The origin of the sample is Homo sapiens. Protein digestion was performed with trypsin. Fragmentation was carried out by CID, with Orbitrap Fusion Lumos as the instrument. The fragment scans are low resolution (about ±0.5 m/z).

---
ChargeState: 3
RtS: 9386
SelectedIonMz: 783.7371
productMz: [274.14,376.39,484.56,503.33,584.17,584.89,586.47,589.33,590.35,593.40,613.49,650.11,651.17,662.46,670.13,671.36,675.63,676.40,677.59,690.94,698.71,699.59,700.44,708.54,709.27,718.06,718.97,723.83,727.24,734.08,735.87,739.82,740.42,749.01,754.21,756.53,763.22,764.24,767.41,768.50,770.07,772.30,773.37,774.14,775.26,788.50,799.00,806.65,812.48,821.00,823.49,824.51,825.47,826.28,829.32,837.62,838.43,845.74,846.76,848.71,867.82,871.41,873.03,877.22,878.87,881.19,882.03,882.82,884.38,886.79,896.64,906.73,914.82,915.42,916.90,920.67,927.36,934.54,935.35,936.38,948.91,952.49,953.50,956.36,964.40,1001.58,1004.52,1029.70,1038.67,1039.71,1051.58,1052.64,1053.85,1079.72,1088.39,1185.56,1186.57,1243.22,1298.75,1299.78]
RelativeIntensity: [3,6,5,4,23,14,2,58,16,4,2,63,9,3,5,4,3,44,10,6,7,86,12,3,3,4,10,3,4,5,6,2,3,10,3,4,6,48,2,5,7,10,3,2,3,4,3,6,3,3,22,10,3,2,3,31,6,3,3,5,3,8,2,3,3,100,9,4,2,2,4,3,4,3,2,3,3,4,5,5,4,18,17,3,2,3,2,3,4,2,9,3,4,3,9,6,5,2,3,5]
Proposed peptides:
1. [+229.1629]-SAATDIFSYLVEFSPSMVR	very high, 99%
Modifications: a TMT 6/10/11-plex tag on the N-terminus
Calculated mass: 2348.1925 Da
Matched intensity: 60%
Bonds covered: 9 of 18
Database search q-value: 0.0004
Source protein: Serine/threonine-protein phosphatase 4 regulatory subunit 3B (PPP4R3B, Q5MIZ7)
Species: Homo sapiens
Precursor neutral mass: 2348.189 Da
What each peak is:
274.14 y2
589.33 y5
590.35 y5 isotope
650.11 b10²⁺
676.40 y6
677.59 y6 isotope
699.59 b11²⁺
764.24 b12²⁺
788.50 b6
823.49 y7
824.51 y7 isotope
837.62 b13²⁺
881.19 b14²⁺
934.54 y8-H2O
952.49 y8
1051.58 y9
1052.64 y9 isotope
1088.39 b18²⁺
1185.56 b9
1186.57 b9 isotope
1298.75 b10